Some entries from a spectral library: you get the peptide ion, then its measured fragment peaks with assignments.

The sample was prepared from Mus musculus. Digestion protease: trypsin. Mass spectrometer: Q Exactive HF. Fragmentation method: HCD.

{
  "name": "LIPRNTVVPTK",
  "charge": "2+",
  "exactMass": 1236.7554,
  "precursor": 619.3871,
  "Mz": [110.072, 120.081, 129.102, 130.086, 136.076, 147.113, 171.112, 199.108, 199.180, 217.112, 217.138, 227.175, 230.150, 246.181, 248.160, 253.075, 258.144, 301.313, 327.203, 345.213, 444.281, 506.301, 568.318, 610.378, 614.323, 667.387, 700.331, 756.876, 766.486, 785.390, 793.399, 794.490, 798.395, 807.393, 842.931, 856.925, 865.562, 893.555, 1011.595, 1091.649],
  "y": [7, 7, 27, 24, 6, 49, 9, 14, 29, 16, 6, 9, 4, 4, 23, 5, 6, 6, 14, 100, 7, 19, 4, 5, 4, 12, 5, 5, 7, 9, 4, 21, 11, 14, 7, 6, 41, 94, 20, 5],
  "label": ["", "", "y_1-H2O", "y_1-NH3", "", "y_1", "int PT-CO", "int PT", "a_2", "", "", "b_2", "y_2-H2O", "", "y_2", "", "", "", "y_3-H2O", "y_3", "y_4", "y_9^2", "int PRNTV", "parent-H2O^2", "", "int PRNTVV", "", "", "", "", "", "b_7", "", "", "", "", "a_8", "b_8", "y_9", "b_10"]
}
Assignment confidence: high

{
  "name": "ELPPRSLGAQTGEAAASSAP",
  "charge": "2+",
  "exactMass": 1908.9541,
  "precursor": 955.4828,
  "Mz": [116.071, 136.075, 187.108, 215.140, 218.162, 218.184, 228.098, 243.133, 299.135, 301.307, 547.783, 583.301, 618.817, 654.341, 669.346, 688.844, 695.353, 697.849, 704.365, 718.861, 723.359, 730.873, 732.360, 736.344, 739.883, 766.899, 767.881, 775.400, 793.458, 834.419, 921.516, 946.467, 946.955, 1031.568, 1049.577, 1094.551, 1336.689, 1407.712, 1471.673, 1478.750],
  "y": [80, 29, 41, 53, 32, 44, 22, 41, 29, 42, 72, 72, 91, 68, 33, 35, 28, 33, 100, 28, 42, 30, 33, 47, 79, 21, 40, 38, 21, 62, 23, 22, 24, 21, 38, 27, 23, 26, 21, 27],
  "label": ["y_1", "", "y_2", "a_2", "", "", "", "b_2", "", "", "", "", "", "", "", "", "b_14-H2O^2", "", "b_14^2", "", "", "b_15-H2O^2", "", "", "b_15^2", "b_16-NH3^2", "", "b_16^2", "b_7", "y_18^2", "b_9", "parent-H2O^2", "", "b_10-H2O", "b_10", "", "b_13", "b_14", "", "b_15"]
}
Assignment confidence: high